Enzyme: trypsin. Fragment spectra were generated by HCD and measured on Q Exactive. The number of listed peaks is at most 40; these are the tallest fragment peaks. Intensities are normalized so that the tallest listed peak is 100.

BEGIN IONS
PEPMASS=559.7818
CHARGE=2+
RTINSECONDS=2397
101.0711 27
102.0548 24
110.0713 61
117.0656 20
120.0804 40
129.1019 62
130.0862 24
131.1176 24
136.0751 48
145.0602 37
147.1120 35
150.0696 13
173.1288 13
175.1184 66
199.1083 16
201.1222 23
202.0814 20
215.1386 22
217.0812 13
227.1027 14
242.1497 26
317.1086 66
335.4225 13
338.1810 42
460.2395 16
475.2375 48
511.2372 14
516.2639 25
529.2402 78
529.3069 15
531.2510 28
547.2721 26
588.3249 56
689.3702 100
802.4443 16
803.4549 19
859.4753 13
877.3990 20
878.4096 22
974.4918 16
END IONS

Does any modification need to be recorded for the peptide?
No, none.

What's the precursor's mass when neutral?
That works out to 1117.549 Da: (m/z − 1.00728) × 2.

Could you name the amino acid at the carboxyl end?
R, that is, arginine.

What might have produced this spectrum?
{"SGGDLTLHYR": "very high"}

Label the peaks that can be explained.
175.1184 [y(1) +R] | 338.1810 [y(2) +Y] | 475.2375 [y(3) +H] | 588.3249 [y(4) +L] | 689.3702 [y(5) +T] | 802.4443 [y(6) +L] | 974.4918 [y(8) +GD] | 516.2639 [y(9)++ +G] | 145.0602 [b(2) +SG] | 202.0814 [b(3) +G] | 317.1086 [b(4) +D] | 117.0656 [a(2)] | 215.1386 [internal LT] | 110.0713 [imm H] | 136.0751 [imm Y]

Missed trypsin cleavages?
None.

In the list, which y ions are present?
y1, y2, y3, y4, y5, y6, y8 and y9.

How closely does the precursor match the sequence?
Expected m/z 559.7831; deviation -2.3 ppm.